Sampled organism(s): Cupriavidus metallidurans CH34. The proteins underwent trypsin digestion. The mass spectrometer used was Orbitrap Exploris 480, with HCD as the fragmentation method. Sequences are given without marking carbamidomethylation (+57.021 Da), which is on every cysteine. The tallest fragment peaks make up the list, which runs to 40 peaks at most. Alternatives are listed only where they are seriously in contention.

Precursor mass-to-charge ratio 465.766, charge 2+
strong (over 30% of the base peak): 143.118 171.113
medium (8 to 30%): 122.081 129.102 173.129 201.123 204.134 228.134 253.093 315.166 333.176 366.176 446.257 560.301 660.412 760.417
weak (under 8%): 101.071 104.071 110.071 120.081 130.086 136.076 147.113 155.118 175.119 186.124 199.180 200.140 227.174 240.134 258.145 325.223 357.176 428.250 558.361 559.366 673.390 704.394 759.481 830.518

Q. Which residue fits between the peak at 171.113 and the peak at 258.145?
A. The step is 87.032; serine (S) has residue mass 87.032 and matches it.

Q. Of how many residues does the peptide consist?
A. Residue count: 9.

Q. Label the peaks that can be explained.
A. [(147.113, "y1 +K"), (204.134, "y2 +G"), (333.176, "y3 +E"), (446.257, "y4 +L"), (560.301, "y5 +N"), (673.390, "y6 +I"), (760.417, "y7 +S"), (171.113, "b2 +GL"), (258.145, "b3 +S"), (129.102, "y1-H2O"), (130.086, "y1-NH3"), (186.124, "y2-H2O"), (315.166, "y3-H2O"), (428.250, "y4-H2O"), (240.134, "b3-H2O"), (143.118, "a2"), (173.129, "int(LS-CO)"), (200.140, "int(IN-CO)"), (201.123, "int(LS)"), (228.134, "int(IN)"), (357.176, "int(NLE)")]

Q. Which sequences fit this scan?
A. GLSINLEGK (confident, 99%)

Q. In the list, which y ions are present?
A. y1, y2, y3, y4, y5, y6 and y7.

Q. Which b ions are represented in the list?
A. b2 and b3.